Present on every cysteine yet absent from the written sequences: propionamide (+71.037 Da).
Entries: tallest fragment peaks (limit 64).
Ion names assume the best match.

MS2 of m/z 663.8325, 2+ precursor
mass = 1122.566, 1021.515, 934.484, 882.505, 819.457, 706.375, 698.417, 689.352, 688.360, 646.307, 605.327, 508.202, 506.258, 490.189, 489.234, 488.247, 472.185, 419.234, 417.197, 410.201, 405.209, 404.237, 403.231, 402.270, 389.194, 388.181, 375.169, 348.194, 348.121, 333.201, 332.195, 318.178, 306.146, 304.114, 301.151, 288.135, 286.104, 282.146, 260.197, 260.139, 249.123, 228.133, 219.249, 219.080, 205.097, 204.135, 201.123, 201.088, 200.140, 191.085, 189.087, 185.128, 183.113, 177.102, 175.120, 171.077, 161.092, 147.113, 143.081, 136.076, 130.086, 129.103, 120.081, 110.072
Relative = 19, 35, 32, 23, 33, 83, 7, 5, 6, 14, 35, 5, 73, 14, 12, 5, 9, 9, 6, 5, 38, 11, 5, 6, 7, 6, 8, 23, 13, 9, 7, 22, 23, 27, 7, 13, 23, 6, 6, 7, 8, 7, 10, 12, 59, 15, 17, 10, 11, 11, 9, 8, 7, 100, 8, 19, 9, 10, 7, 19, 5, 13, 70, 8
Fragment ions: 147.113 y(1) | 204.135 y(2) | 318.178 y(3) | 405.209 y(4) | 506.258 y(5) | 605.327 y(6) | 706.375 y(7) | 819.457 y(8) | 934.484 y(9) | 1021.515 y(10) | 1122.566 y(11) | 205.097 b(2) | 306.146 b(3) | 508.202 b(5) | 129.103 y(1)-H2O | 130.086 y(1)-NH3 | 301.151 y(3)-NH3 | 388.181 y(4)-NH3 | 488.247 y(5)-H2O | 489.234 y(5)-NH3 | 688.360 y(7)-H2O | 689.352 y(7)-NH3 | 288.135 b(3)-H2O | 375.169 b(4)-H2O | 490.189 b(5)-H2O | 177.102 a(2) | 161.092 internal TS-CO | 171.077 internal TS-H2O | 183.113 internal TV-H2O | 189.087 internal TS | 201.123 internal TV | 249.123 internal FT | 286.104 internal TSD-H2O | 304.114 internal TSD | 417.197 internal TSDI | 120.081 Imm-F
Interpretation: GFTSDITVTSNGK (prob. 99%)
PTMs: none; Elemental formula: C56H91N15O22; Precursor mass error: +3.1 ppm

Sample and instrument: Enzyme used for proteolysis: trypsin. The data come from Q Exactive.